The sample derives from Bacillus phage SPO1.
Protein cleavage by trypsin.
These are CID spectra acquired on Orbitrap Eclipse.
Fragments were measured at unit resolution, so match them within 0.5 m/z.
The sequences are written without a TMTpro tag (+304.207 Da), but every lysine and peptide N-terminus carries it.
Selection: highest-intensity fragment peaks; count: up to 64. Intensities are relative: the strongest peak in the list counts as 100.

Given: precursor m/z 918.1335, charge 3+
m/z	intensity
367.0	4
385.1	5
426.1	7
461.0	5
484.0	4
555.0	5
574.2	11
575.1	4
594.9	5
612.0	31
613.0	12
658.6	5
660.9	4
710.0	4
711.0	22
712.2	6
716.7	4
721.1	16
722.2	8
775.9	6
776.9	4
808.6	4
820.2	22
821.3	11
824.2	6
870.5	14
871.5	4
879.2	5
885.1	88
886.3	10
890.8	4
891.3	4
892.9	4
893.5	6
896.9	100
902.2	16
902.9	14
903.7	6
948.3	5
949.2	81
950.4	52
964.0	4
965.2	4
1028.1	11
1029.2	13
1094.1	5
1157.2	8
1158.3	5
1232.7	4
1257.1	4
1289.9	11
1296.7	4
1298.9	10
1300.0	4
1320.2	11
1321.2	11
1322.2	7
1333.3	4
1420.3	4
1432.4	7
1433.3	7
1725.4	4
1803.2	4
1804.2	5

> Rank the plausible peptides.
GVIFVEPGTEVYEGM(ox)IVGEHNR
Reliability: 99%
Could also be: none found

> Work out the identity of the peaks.
y4+ = 555.0, y5+ +G = 612.0, y6+ +V = 711.0, y7+ +I = 824.2, y9+ +GM(ox) = 1028.1, y10+ +E = 1157.2, y11+ +Y = 1320.2, y11++ = 660.9, y12++ +V = 710.0, y16++ = 902.2, b2+ +GV = 461.0, b3+ +I = 574.2, b4+ +F = 721.1, b5+ +V = 820.2, b6+ +E = 949.2, b10+ = 1333.3, b11+ +V = 1432.4, b11++ = 716.7, b14++ +YEG = 891.3, b21++ = 1289.9, y5-NH3+ = 594.9, b3+ M+1 = 575.1, y5+ M+1 = 613.0, y6+ M+1 = 712.2, b4+ M+1 = 722.2, b5+ M+1 = 821.3, b6+ M+1 = 950.4, y10+ M+1 = 1158.3, y11+ M+1 = 1321.2, b11+ M+1 = 1433.3

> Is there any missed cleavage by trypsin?
Missed cleavages: none.